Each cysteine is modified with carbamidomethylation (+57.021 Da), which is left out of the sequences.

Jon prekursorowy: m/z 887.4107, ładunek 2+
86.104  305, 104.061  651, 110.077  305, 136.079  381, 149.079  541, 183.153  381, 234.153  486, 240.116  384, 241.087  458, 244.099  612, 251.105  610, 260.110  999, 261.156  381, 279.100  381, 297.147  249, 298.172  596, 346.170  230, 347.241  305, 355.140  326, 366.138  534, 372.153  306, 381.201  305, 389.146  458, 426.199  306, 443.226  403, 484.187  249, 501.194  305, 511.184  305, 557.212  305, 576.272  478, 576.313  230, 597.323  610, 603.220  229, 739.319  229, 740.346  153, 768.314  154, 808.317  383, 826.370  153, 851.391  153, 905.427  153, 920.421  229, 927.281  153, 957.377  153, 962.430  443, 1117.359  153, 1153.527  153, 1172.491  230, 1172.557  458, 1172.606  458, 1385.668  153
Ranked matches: {"MQENVPLSYDYSISK": "99%"}
Modified residues: none
Chemical formula: C78H120N18O27S
Calculated mass: 1772.8291 Da
Error: -12.5 ppm
Intensity explained: 32%
Bonds covered: 7 of 14
Precursor neutral mass: 1772.807 Da
Residues whose order the peaks leave open: M1-Q2, N4-V5, P6-L7, S8-D10, Y11-S12, S14-K15
Peaks accounted for:
- 136.08: Y immonium
- 234.15: y2
- 260.11: b2
- 347.24: y3
- 366.14: internal SYD
- 372.15: internal QEN
- 389.15: b3
- 576.27: internal PLSYD
- 597.32: y5
- 962.43: y8
- 1172.61: y10
- 1385.67: y12

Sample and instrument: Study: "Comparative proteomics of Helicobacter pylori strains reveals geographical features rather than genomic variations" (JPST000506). The sample: organism: Helicobacter pylori. Proteins were proteolysed with trypsin.